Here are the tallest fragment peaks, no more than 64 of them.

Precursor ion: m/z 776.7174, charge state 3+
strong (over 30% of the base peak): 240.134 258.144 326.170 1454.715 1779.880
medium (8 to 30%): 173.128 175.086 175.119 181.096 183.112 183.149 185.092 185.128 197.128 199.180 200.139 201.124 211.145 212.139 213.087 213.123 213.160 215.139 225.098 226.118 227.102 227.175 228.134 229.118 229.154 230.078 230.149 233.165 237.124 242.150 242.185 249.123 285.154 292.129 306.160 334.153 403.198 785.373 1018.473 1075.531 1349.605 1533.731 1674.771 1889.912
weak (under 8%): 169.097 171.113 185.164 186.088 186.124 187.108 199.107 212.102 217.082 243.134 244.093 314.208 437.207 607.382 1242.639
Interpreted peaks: 607.382: y5 | 1242.639: y10 | 1454.715: y12 +PD | 785.373: y13^2 +D | 1779.880: y15 +PL | 258.144: b2 +(+57.02)-VT | 242.185: y2-H2O | 1889.912: y16-H2O | 240.134: b2-H2O | 403.198: b3-H2O | 230.149: a2 | 326.170: internal PLD
Suggested sequence: (+57.02)-VTYQPLDPDNYDKDLSFIK
How sure: 40%
Lower-ranked matches: something else - 60%
Neutral mass: 2327.130 Da

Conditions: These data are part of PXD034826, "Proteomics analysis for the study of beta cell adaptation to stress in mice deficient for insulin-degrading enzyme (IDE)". The sample was prepared from Mus musculus. The study asks how deficiency of insulin-degrading enzyme (IDE) affects protein homeostasis and the unfolded protein response in pancreatic beta cells. Islets from three IDE knockout and three wild-type non-obese diabetic (NOD) mice were compared by label-free proteomics, each sample injected three times. The sample: strain: NOD; material: pancreatic islets. The peptides come from proteins digested with trypsin. Spectrometer: timsTOF. Multiply charged fragments may be listed at their singly charged m/z, since the data were charge-deconvoluted.